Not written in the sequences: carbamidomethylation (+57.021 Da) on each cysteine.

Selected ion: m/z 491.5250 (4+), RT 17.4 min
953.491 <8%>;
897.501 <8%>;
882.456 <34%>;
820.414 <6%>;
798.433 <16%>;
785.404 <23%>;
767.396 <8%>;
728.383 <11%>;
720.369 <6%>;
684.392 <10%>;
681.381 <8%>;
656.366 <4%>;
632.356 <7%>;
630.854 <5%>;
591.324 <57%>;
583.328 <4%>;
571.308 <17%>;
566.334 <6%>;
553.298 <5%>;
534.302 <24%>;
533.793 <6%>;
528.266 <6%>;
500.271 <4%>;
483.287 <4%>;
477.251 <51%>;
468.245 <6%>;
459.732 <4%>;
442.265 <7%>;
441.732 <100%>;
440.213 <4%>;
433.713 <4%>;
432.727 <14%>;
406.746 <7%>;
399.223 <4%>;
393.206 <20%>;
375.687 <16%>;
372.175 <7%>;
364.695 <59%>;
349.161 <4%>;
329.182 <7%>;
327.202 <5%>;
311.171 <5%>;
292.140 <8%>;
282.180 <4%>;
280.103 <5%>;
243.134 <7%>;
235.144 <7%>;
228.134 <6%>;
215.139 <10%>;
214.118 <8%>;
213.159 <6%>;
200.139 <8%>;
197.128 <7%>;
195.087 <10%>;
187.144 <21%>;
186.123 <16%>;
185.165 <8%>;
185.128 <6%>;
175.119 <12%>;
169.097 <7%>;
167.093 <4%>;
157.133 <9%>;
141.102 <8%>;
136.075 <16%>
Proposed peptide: AKELEINVIAPGHGPVYR, very high
Modifications: none | Precursor error: +1.1 ppm | Backbone bonds with an ion: 14 of 17 | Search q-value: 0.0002 | Source protein: Beta-lactamase domain protein (Cthe_1485, A3DFI5) | Species: Acetivibrio thermocellus | Observed mass: 1962.071 Da
Labelled peaks: Y immonium = 136.075; internal AP-CO = 141.102; internal IA-CO = 157.133; internal GH-CO = 167.093; internal AP = 169.097; y1 = 175.119; internal IA = 185.128; internal VI-CO = 185.165; internal NV-CO = 186.123; internal GH = 195.087; internal PV = 197.128; b2 = 200.139; internal VI = 213.159; internal NV = 214.118; internal EL-CO = 215.139; internal IN = 228.134; internal EL = 243.134; internal IAP = 282.180; internal PGH = 292.140; b3-H2O = 311.171; internal INV = 327.202; b3 = 329.182; internal PGHG = 349.161; y6²⁺ = 364.695; internal ELE = 372.175; y7²⁺ = 393.206; y8²⁺ = 441.732; b4 = 442.265; y9²⁺ = 477.251; internal KELE = 500.271; y10²⁺ = 533.793; y4 = 534.302; b5-H2O = 553.298; b5 = 571.308; y11²⁺ = 583.328; y5 = 591.324; b6 = 684.392; y6 = 728.383; y7 = 785.404; b7 = 798.433; y8 = 882.456; b8 = 897.501; y9 = 953.491

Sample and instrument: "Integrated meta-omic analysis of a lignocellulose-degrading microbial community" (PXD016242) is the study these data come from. The proteins underwent trypsin digestion. Precursors were fragmented using HCD; instrument: Q Exactive.